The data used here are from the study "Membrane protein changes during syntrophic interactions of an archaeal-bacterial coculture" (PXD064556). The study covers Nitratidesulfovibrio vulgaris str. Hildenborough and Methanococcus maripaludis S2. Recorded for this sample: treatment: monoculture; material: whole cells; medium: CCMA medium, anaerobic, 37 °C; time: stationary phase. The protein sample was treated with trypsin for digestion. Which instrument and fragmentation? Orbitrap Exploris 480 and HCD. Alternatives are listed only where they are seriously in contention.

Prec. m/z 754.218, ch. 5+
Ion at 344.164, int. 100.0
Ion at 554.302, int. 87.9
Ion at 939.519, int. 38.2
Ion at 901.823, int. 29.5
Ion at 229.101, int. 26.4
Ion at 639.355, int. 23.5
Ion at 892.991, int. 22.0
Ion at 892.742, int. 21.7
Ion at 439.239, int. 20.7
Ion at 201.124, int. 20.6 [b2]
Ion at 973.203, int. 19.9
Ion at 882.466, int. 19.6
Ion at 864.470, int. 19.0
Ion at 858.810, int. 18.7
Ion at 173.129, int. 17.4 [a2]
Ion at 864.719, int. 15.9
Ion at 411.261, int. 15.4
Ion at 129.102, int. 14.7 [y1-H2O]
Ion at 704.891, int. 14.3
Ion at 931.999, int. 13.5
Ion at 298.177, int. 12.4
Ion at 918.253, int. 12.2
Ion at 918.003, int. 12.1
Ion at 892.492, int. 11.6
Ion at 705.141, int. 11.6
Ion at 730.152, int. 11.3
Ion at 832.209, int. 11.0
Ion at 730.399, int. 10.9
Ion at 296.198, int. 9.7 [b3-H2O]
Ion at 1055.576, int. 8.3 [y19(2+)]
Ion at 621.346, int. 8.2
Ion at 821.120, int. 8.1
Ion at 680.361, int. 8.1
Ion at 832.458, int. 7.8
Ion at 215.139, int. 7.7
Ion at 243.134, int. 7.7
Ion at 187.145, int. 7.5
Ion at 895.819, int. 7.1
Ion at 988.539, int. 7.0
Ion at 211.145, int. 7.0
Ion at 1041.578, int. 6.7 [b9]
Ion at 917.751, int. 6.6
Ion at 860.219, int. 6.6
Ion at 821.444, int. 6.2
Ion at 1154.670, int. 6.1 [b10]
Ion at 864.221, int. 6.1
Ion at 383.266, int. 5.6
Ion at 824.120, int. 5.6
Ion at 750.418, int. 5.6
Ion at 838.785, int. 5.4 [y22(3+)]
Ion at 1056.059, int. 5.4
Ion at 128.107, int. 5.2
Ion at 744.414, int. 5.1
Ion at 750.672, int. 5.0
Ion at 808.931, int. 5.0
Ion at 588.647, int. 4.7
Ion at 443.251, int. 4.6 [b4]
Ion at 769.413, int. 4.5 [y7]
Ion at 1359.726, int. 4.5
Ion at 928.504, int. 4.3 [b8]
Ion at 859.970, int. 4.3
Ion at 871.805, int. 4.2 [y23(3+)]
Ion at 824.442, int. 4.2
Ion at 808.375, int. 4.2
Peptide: VTIELEDKLLVFEKPKVQVMDMLGNKTYSITGK (90%)
Mods: none
Bonds covered: 8 of 32
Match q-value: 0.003
Protein match: Nascent polypeptide-associated complex protein (nac, Q6M0I0)
Taxon: Methanococcus maripaludis
Order not shown by the fragments: V1-T2, I3-E4, L5-K8, F12-K14, P15-K26, T27-K33